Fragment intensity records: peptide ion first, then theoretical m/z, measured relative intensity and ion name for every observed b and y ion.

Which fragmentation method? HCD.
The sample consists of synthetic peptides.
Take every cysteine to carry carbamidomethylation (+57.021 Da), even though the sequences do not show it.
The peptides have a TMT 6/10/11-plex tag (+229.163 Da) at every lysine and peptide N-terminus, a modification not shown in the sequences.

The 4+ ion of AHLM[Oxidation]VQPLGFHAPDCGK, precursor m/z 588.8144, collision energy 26
219.637 -> 50 = b2^2 / 276.179 -> 340 = b3^2 / 297.168 -> 20 = y3^2
301.207 -> 60 = b1 / 349.696 -> 1000 = b4^2 / 354.681 -> 10 = y4^2
376.276 -> 120 = y1 / 399.231 -> 260 = b5^2 / 403.207 -> 270 = y5^2
433.297 -> 140 = y2 / 438.266 -> 450 = b2 / 438.726 -> 70 = y6^2
463.260 -> 380 = b6^2 / 476.582 -> 20 = y11^3 / 492.938 -> 40 = b11^3
507.255 -> 110 = y7^2 / 511.786 -> 40 = b7^2 / 516.617 -> 10 = b12^3
551.350 -> 170 = b3 / 552.291 -> 100 = y13^3 / 568.328 -> 50 = b8^2
580.790 -> 20 = y8^2 / 593.328 -> 270 = y3 / 596.839 -> 160 = b9^2

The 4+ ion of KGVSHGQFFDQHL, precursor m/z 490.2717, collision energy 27
132.102 -> 40 = y1 / 269.161 -> 230 = y2 / 294.218 -> 10 = b1^2
323.208 -> 150 = b5^3 / 330.161 -> 30 = y5^2 / 342.215 -> 170 = b6^3
372.263 -> 40 = b3^2 / 384.901 -> 900 = b7^3 / 397.219 -> 140 = y3
403.695 -> 40 = y6^2 / 415.779 -> 220 = b4^2 / 433.924 -> 330 = b8^3
482.947 -> 100 = b9^3 / 484.308 -> 540 = b5^2 / 496.235 -> 20 = y8^2
512.246 -> 110 = y4 / 512.819 -> 330 = b6^2 / 521.289 -> 1000 = b10^3
563.975 -> 310 = b11^3 / 576.848 -> 240 = b7^2 / 609.662 -> 20 = b12^3
650.382 -> 60 = b8^2 / 659.315 -> 150 = y5 / 723.917 -> 20 = b9^2
781.430 -> 100 = b10^2 / 806.383 -> 150 = y6 / 845.459 -> 30 = b11^2
934.442 -> 10 = y7 / 991.463 -> 30 = y8

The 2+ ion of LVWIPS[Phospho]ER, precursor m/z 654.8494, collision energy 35
175.119 -> 850 = y1 / 304.162 -> 250 = y2 / 343.254 -> 1000 = b1
442.323 -> 650 = b2 / 628.402 -> 890 = b3 / 741.486 -> 920 = b4

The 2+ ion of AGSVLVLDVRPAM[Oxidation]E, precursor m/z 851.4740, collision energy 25
301.207 -> 50 = b1 / 358.229 -> 20 = b2 / 445.261 -> 30 = b3
463.186 -> 80 = y4 / 544.329 -> 70 = b4 / 619.287 -> 30 = y5
620.385 -> 110 = b10^2 / 657.413 -> 70 = b5 / 718.355 -> 1000 = y6
756.482 -> 70 = b6 / 833.382 -> 30 = y7 / 869.566 -> 40 = b7
946.466 -> 30 = y8 / 984.593 -> 580 = b8 / 1045.535 -> 20 = y9
1083.661 -> 10 = b9 / 1158.619 -> 20 = y10

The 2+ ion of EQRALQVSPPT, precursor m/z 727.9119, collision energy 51
217.118 -> 1000 = y2 / 314.171 -> 250 = y3 / 359.213 -> 220 = b1
414.250 -> 50 = b5^2 / 478.280 -> 110 = b6^2 / 487.271 -> 130 = b2
643.372 -> 60 = b3 / 714.410 -> 20 = b4 / 827.494 -> 60 = b5
955.552 -> 30 = b6

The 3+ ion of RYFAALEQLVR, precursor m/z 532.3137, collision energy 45
175.119 -> 960 = y1 / 193.639 -> 120 = b1^2 / 194.139 -> 40 = y3^2
274.187 -> 140 = y2 / 348.705 -> 80 = b3^2 / 384.224 -> 140 = b4^2
386.271 -> 70 = b1 / 387.271 -> 120 = y3 / 419.742 -> 290 = b5^2
476.284 -> 1000 = b6^2 / 515.330 -> 260 = y4 / 540.806 -> 470 = b7^2
604.835 -> 170 = b8^2 / 605.335 -> 210 = y10^2 / 644.373 -> 290 = y5
696.403 -> 80 = b3 / 757.457 -> 160 = y6 / 767.440 -> 100 = b4
828.494 -> 150 = y7 / 838.477 -> 180 = b5 / 899.531 -> 80 = y8
951.561 -> 40 = b6 / 1080.604 -> 50 = b7 / 1209.663 -> 40 = y10

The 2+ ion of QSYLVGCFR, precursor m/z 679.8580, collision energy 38
175.119 -> 690 = y1 / 322.187 -> 160 = y2 / 358.229 -> 670 = b1
445.261 -> 380 = b2 / 482.218 -> 60 = y3 / 539.240 -> 290 = y4
608.324 -> 740 = b3 / 638.308 -> 200 = y5 / 721.408 -> 1000 = b4
751.392 -> 230 = y6 / 820.477 -> 500 = b5 / 877.498 -> 260 = b6
914.455 -> 230 = y7 / 1001.487 -> 610 = y8 / 1037.529 -> 150 = b7

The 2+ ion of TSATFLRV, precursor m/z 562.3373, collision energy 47
118.086 -> 30 = y1 / 274.187 -> 100 = y2 / 331.218 -> 200 = b1
387.271 -> 50 = y3 / 418.250 -> 330 = b2 / 489.287 -> 600 = b3
503.798 -> 70 = b7^2 / 534.340 -> 40 = y4 / 590.335 -> 1000 = b4
635.388 -> 30 = y5 / 706.425 -> 40 = y6 / 737.403 -> 360 = b5
793.457 -> 70 = y7

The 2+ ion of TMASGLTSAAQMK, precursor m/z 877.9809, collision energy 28
331.218 -> 840 = b1 / 376.276 -> 1000 = y1 / 462.258 -> 840 = b2
507.316 -> 710 = y2 / 533.295 -> 910 = b3 / 620.328 -> 600 = b4
635.375 -> 420 = y3 / 677.349 -> 410 = b5 / 706.412 -> 640 = y4
777.449 -> 310 = y5 / 790.433 -> 700 = b6 / 864.481 -> 700 = y6
891.481 -> 470 = b7 / 965.529 -> 550 = y7 / 978.513 -> 190 = b8
1049.550 -> 200 = b9 / 1120.587 -> 230 = b10 / 1135.634 -> 170 = y9
1222.666 -> 380 = y10 / 1248.646 -> 170 = b11 / 1293.703 -> 230 = y11

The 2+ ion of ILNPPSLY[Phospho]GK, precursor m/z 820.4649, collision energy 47
343.254 -> 1000 = b1 / 376.276 -> 150 = y1 / 433.297 -> 280 = y2
438.725 -> 10 = y5^2 / 456.338 -> 430 = b2 / 487.251 -> 30 = y6^2
535.778 -> 10 = y7^2 / 570.381 -> 280 = b3 / 667.434 -> 20 = b4
676.327 -> 120 = y3 / 789.411 -> 50 = y4 / 876.443 -> 70 = y5
973.496 -> 70 = y6 / 1070.548 -> 50 = y7

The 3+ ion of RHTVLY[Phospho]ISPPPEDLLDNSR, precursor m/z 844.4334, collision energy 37
175.119 -> 50 = y1 / 262.151 -> 20 = y2 / 312.693 -> 30 = b3^2
362.227 -> 200 = b4^2 / 376.194 -> 350 = y3 / 386.271 -> 90 = b1
418.769 -> 570 = b5^2 / 491.221 -> 70 = y4 / 523.330 -> 20 = b2
529.759 -> 150 = y9^2 / 540.284 -> 1000 = b6^2 / 578.286 -> 620 = y10^2
596.826 -> 130 = b7^2 / 604.305 -> 60 = y5 / 624.378 -> 30 = b3
626.812 -> 210 = y11^2 / 640.342 -> 140 = b8^2 / 688.868 -> 80 = b9^2
717.389 -> 220 = y6 / 723.446 -> 50 = b4 / 737.394 -> 10 = b10^2
832.416 -> 100 = y7 / 836.530 -> 40 = b5 / 961.458 -> 50 = y8
1058.511 -> 320 = y9 / 1079.560 -> 60 = b6 / 1155.564 -> 330 = y10
1192.644 -> 30 = b7 / 1252.617 -> 220 = y11 / 1279.676 -> 30 = b8
1339.649 -> 80 = y12 / 1452.733 -> 10 = y13

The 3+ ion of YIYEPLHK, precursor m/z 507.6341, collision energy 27
257.171 -> 1000 = y2^2 / 313.713 -> 50 = y3^2 / 362.239 -> 640 = y4^2
376.276 -> 390 = y1 / 393.234 -> 30 = b1 / 426.761 -> 20 = y5^2
506.318 -> 140 = b2 / 508.292 -> 780 = y6^2 / 513.335 -> 620 = y2
564.834 -> 20 = y7^2 / 573.313 -> 80 = b7^2 / 626.419 -> 70 = y3
669.381 -> 130 = b3 / 723.471 -> 80 = y4 / 798.424 -> 490 = b4
895.476 -> 20 = b5 / 1008.560 -> 150 = b6

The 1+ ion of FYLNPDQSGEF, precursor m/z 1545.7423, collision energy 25
377.239 -> 90 = b1 / 540.302 -> 230 = b2 / 653.386 -> 370 = b3
767.429 -> 1000 = b4 / 779.321 -> 260 = y7 / 864.482 -> 60 = b5
893.364 -> 80 = y8 / 979.509 -> 570 = b6 / 1107.567 -> 250 = b7
1169.511 -> 40 = y10 / 1194.599 -> 170 = b8 / 1251.621 -> 80 = b9
1380.663 -> 260 = b10

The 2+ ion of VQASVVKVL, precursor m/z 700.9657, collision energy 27
329.239 -> 730 = b1 / 457.297 -> 230 = b2 / 528.334 -> 140 = b3
585.884 -> 580 = b7^2 / 588.428 -> 140 = y3 / 615.366 -> 80 = b4
635.418 -> 1000 = b8^2 / 687.497 -> 120 = y4 / 714.435 -> 110 = b5
786.565 -> 30 = y5 / 813.503 -> 80 = b6 / 873.597 -> 80 = y6
944.634 -> 80 = y7 / 1072.693 -> 200 = y8